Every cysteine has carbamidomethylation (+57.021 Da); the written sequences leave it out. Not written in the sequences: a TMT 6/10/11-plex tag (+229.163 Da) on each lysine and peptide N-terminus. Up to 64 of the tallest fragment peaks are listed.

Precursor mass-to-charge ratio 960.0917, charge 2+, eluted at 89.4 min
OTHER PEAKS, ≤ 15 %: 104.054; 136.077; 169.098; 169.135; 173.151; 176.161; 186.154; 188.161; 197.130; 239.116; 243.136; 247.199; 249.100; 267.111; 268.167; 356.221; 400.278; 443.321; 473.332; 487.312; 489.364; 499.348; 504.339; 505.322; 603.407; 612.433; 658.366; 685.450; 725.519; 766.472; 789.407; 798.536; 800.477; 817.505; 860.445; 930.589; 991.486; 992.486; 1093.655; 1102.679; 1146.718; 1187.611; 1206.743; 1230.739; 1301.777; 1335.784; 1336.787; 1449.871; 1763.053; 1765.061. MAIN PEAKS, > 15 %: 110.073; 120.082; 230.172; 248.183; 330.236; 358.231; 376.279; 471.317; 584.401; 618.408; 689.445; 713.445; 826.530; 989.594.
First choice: QLLELYLQALEK
P(correct): 90%
PTMs: only the fixed ones; Monoisotopic mass: 1918.1545 Da; Precursor mass error: +7.5 ppm; Share of listed intensity explained: 66%; Bonds covered: 11 of 11; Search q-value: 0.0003; Source protein: DNA fragmentation factor subunit alpha (Dffa, O54786); Protein positions: 190-201; Observed mass: 1918.169 Da; Stretches of unproven order: none
Marked peaks: 376.279: y1; 505.322: y2; 618.408: y3; 689.445: y4; 817.505: y5; 930.589: y6; 1093.655: y7; 1206.743: y8; 1335.784: y9; 358.231: b1; 471.317: b2; 584.401: b3; 713.445: b4; 826.530: b5; 989.594: b6; 1102.679: b7; 1230.739: b8; 1301.777: b9; 487.312: y2-H2O; 800.477: y5-NH3; 330.236: a1; 443.321: a2; 685.450: a4; 798.536: a5; 243.136: internal-LE; 356.221: internal-LLE; 136.077: immonium Y; 230.172: cleaved tag; 1336.787: y9 isotope

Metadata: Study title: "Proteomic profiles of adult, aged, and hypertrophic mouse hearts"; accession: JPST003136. The analysed material came from Mus musculus. The study examines how protein isoform usage in the mouse heart changes with age and with isoproterenol-induced pathological hypertrophy, compared with the fetal gene program. Adult and aged mice of both sexes received saline or isoproterenol by osmotic pump for 7 or 14 days. Left ventricle proteomes were multiplexed with TMT 10-plex. Experimental condition: strain: C57BL/6J; material: heart left ventricle. For digestion, trypsin was used. The instrument was Q Exactive, and the fragmentation method was HCD.